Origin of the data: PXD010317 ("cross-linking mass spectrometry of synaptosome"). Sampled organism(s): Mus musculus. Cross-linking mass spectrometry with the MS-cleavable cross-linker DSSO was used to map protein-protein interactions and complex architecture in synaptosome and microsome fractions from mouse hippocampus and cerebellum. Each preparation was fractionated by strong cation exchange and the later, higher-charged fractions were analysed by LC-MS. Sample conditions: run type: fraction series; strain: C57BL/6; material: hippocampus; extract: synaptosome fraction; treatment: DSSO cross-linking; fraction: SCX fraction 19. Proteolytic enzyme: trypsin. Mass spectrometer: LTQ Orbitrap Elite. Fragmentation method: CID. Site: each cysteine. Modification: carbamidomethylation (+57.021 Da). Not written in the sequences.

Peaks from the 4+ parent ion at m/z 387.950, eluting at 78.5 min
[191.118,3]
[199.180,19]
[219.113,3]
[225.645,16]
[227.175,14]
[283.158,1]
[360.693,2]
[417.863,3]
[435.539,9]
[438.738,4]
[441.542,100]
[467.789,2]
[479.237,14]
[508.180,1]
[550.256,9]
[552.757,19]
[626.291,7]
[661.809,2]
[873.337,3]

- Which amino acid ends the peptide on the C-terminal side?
  Lysine, symbol K.

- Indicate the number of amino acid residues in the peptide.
  Number of residues: 13.

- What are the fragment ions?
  {"441.542": "y11+++", "199.180": "a2", "552.757": "y9++", "225.645": "y3++", "479.237": "y12+++", "227.175": "b2", "550.256": "b10++", "626.291": "y10++", "191.118": "int AF-CO", "417.863": "y10+++", "219.113": "int AF", "661.809": "y11++", "283.158": "y4++"}

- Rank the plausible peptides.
  IIAFSDHAEDFRK
Probability: 0.99

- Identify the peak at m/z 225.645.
  The m/z 225.645 peak is y3++, meaning the last 3 residues (FRK), charge 2+.

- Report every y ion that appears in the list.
  y3, y4, y9, y10, y11 and y12.

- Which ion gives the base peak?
  The ion y11+++ accounts for m/z 441.542: the last 11 residues (AFSDHAEDFRK), charge 3+.